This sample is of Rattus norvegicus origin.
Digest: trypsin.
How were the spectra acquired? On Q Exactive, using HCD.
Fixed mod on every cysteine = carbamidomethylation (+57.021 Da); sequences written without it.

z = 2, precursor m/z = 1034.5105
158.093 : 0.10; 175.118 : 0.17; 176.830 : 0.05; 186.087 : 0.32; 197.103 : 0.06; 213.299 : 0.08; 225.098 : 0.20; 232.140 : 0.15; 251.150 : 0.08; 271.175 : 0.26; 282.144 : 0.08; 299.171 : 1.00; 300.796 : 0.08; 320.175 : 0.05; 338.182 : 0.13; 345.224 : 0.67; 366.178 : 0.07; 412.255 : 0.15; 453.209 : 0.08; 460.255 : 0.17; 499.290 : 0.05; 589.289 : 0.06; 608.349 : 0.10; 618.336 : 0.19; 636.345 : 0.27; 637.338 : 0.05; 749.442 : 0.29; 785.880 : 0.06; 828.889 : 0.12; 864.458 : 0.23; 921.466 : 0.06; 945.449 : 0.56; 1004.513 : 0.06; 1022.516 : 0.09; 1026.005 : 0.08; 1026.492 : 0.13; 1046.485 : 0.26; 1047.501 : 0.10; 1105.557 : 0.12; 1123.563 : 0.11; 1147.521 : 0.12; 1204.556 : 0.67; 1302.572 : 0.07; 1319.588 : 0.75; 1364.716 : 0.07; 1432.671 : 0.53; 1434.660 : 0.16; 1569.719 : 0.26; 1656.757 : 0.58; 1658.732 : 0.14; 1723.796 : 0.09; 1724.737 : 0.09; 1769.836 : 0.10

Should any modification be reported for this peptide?
Modifications to report: none.

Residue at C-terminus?
Arginine, symbol R.

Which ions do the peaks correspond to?
b3 (299.171); y12 (1319.588); y3 (345.224); y11 (1204.556); y15 (1656.757); y8 (945.449); y13 (1432.671); b2 (186.087); b7 (749.442); b6 (636.345); a3 (271.175); y9 (1046.485); y14 (1569.719); b8 (864.458); internal-SH (225.098); b6-H2O (618.336); y4 (460.255); y1 (175.118); b4 (412.255); y2 (232.140); internal-ISH (338.182); b11-H2O (1105.557); y15++ (828.889); y10 (1147.521); b11 (1123.563); a2 (158.093); y16 (1769.836); a6 (608.349); b10 (1022.516); b16 (1723.796); internal-SHLD (453.209); p-NH3++ (1026.005); b3-NH3 (282.144); internal-HL (251.150); y12-NH3 (1302.572); internal-HLD (366.178); b9 (921.466); b10-H2O (1004.513); internal-SH-CO (197.103); y5 (589.289); b5 (499.290)

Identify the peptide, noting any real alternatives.
NALISHLDGTTPVCEDIGR
Estimated confidence: 99%

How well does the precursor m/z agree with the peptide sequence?
With a calculated m/z of 1034.5100, the error comes to +0.5 ppm.

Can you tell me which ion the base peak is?
m/z 299.171 is labelled b3, which refers to the first 3 residues (NAL), charge 1+.

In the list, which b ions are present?
b2, b3, b4, b5, b6, b7, b8, b9, b10, b11 and b16.

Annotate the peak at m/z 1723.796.
At m/z 1723.796: b16, corresponding to the first 16 residues (NALISHLDGTTPVCED), charge 1+.